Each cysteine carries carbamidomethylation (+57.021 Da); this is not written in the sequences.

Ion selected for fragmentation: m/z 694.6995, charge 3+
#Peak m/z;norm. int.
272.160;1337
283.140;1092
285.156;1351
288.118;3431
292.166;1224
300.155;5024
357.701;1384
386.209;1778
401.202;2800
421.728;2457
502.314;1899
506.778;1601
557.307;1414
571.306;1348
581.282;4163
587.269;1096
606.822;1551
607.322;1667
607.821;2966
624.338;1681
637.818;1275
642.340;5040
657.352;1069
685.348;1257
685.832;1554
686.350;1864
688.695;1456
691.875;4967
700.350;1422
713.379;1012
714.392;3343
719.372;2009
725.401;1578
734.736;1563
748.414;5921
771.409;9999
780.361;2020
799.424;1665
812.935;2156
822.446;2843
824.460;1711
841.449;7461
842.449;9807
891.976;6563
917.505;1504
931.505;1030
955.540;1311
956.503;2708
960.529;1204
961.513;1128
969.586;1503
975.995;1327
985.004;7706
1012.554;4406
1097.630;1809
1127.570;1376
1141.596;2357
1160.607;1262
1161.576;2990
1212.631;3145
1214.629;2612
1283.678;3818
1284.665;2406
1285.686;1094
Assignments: 502.314 y4, 714.392 y6 +PD, 357.701 y6++, 771.409 y7 +G, 386.209 y7++, 842.449 y8 +A, 421.728 y8++, 955.540 y9 +L, 1012.554 y10 +G, 506.778 y10++, 1141.596 y11 +E, 571.306 y11++, 1212.631 y12 +A, 606.822 y12++, 1283.678 y13 +A, 642.340 y13++, 691.875 y14++ +V, 748.414 y15++ +L, 812.935 y16++ +E, 841.449 y17++ +G, 891.976 y18++ +T, 956.503 y19++ +E, 985.004 y20++ +G, 300.155 b3 +LGE, 401.202 b4 +T, 587.269 b6 +GE, 700.350 b7 +L, 799.424 b8 +V, 1127.570 b12, 975.995 y20-H2O++, 272.160 a3, 688.695 prec-H2O+++, 288.118 internal GET, 607.322 y12++ M+1
Sequences that fit: {"LGETGELVAAEGLAGPDQAKR": "99%"}
Molecular formula: C88H148N26O32
Monoisotopic mass: 2081.0753 Da
Precursor error: +0.7 ppm
Species: Myxococcus xanthus
Observed mass: 2081.077 Da
Order not fixed by the main ion series: P16-D17, Q18-R21

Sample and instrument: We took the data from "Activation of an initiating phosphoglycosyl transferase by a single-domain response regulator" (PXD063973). Sample from Myxococcus xanthus DK 1622. Experimental condition: strain: DK1622 background; material: cells. Proteins were cut into peptides with trypsin. MS/MS on Orbitrap Exploris 480, fragmentation by HCD.